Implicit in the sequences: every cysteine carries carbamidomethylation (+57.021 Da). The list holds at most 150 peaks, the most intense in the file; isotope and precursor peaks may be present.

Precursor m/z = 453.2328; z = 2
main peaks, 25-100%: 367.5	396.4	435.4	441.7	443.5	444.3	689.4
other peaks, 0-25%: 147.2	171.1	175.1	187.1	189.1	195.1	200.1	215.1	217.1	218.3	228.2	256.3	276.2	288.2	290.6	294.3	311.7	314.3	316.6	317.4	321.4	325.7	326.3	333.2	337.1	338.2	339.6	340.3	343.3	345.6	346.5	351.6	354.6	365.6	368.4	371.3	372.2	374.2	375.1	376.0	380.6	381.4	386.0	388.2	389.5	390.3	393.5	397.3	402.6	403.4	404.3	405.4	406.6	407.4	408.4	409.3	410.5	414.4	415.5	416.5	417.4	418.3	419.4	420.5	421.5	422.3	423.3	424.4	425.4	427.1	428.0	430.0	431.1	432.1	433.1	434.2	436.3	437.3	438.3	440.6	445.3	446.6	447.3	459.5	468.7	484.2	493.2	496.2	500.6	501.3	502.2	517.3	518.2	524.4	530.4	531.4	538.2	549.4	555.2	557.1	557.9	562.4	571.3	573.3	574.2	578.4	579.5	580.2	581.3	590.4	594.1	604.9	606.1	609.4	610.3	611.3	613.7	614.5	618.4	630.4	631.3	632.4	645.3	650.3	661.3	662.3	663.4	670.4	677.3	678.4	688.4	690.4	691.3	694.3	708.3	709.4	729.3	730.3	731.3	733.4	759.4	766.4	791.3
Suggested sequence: TDATLADAK (very strong, 99%)
Calculated mass: 904.4502 Da
Mass error: +1.0 ppm
Cleavages seen: 7 of 8
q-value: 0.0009
What each peak is:
147.2 → y1
189.1 → a2
217.1 → b2
288.2 → b3
333.2 → y3
404.3 → y4
405.4 → y4 isotope
444.3 → parent-H2O(2+)
484.2 → b5-H2O
517.3 → y5
518.2 → y5 isotope
573.3 → b6
618.4 → y6
670.4 → b7-H2O
688.4 → b7
689.4 → y7
690.4 → y7 isotope
759.4 → b8

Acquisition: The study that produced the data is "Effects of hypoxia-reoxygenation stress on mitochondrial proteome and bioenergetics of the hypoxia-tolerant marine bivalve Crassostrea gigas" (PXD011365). Organism: Magallana gigas. Conditions of this sample: material: gill mitochondria; extract: phosphoprotein-enriched mitochondrial proteins. The enzyme used for digestion was trypsin. Fragment masses are of low resolution, good to about 0.5 m/z.